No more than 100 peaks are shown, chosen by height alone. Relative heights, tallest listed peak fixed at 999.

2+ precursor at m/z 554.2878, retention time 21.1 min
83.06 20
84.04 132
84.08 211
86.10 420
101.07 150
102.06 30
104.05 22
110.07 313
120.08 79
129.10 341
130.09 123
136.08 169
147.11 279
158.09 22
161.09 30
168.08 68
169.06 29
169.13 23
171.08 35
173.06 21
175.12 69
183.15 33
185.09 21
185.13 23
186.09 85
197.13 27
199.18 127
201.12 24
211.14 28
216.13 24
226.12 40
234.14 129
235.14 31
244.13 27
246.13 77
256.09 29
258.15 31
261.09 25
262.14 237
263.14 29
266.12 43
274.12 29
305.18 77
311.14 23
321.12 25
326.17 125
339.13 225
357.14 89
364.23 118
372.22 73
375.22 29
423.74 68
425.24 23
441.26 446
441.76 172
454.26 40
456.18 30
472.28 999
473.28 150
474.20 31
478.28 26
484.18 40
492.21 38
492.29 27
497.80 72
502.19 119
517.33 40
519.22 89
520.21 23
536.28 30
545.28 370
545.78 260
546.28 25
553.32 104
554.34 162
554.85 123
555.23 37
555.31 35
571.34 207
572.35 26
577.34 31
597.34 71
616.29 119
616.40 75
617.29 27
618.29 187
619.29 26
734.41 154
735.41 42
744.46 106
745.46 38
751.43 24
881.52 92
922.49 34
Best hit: QGSTYVPLDK
Conf.: 0.99
PTMs: none; Explained intensity: 58%; Bonds covered: 7 of 9; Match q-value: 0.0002; Source protein: Very long-chain fatty acid transport protein (NEZAVI_LOCUS2206, A0A9P0H355); Measured neutral mass: 1106.561 Da
Peak identities:
y1 147.11
y2 262.14
y3 375.22
y4 472.28
y5 571.34
y6 734.41
y8 922.49
b2 186.09
y1-H2O 129.10
y1-NH3 130.09
y2-H2O 244.13
y4-H2O 454.26
b2-H2O 168.08
b2-NH3 169.06
b3-NH3 256.09
b4-NH3 357.14
b5-H2O 519.22
b5-NH3 520.21
b6-H2O 618.29
a1 101.07
a2 158.09
precursor-H2O++ 545.28
internal-VP-CO 169.13
internal-PL-CO 183.15
internal-VP 197.13
internal-PL 211.14
internal-YV-CO 235.14
internal-YV 263.14
internal-PLD 326.17
internal-VPLD 425.24
immonium Q-NH3 84.04
immonium K-NH3 84.08
immonium L/I 86.10
immonium Y 136.08
y4 isotope 473.28
precursor-H2O++ isotope 545.78
precursor-H2O++ 2nd isotope 546.28
y5 isotope 572.35
b6-H2O isotope 619.29
y6 isotope 735.41
Likely co-fragmented peptide: LLHQVLVASK, 2+, precursor 554.35. Ions: y2 234.14, y3 305.18, b3 364.23, b4 492.29, y5 517.33, y6 616.40, y7 744.46, y8 881.52

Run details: The sample under study is from Nezara viridula. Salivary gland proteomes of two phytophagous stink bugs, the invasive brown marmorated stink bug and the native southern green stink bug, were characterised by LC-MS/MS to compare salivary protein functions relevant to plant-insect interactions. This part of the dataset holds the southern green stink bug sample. Sample details: material: salivary glands; sex and stage: mature female; extract: soluble protein extract, trypsin digest. The proteins underwent trypsin digestion. Instrument used: Q Exactive Plus.